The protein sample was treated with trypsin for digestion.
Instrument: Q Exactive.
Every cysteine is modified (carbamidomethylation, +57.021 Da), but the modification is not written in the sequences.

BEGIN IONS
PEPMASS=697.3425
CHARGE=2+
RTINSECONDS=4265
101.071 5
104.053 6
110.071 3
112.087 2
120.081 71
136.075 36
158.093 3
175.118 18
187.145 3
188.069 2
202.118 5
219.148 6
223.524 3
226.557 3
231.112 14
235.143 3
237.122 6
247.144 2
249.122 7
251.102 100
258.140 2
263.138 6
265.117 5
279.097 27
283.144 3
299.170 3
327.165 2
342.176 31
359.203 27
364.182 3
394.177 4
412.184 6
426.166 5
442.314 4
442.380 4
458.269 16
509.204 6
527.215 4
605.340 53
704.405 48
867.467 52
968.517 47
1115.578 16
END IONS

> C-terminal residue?
Arginine (R).

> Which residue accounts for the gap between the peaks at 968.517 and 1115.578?
With a residue mass of 147.068, phenylalanine (F) matches the gap of 147.061.

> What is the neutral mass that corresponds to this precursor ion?
1392.670 Da, which is the difference m/z − 1.00728 multiplied by 2.

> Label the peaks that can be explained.
  175.118 y1 +R
  359.203 y3 +PS
  458.269 y4 +V
  605.340 y5 +F
  704.405 y6 +V
  867.467 y7 +Y
  968.517 y8 +T
  1115.578 y9 +F
  279.097 b2 +DY
  426.166 b3 +F
  527.215 b4 +T
  158.093 y1-NH3
  342.176 y3-NH3
  509.204 b4-H2O
  251.102 a2
  219.148 int VF-CO
  231.112 int FT-H2O
  235.143 int YV-CO
  237.122 int TY-CO
  247.144 int VF
  249.122 int FT
  263.138 int YV
  265.117 int TY
  394.177 int YFT-H2O
  412.184 int YFT
  112.087 immonium R-NH3
  120.081 immonium F
  136.075 immonium Y

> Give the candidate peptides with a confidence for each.
#1 DYFTYVFVPSR (secure, 99%)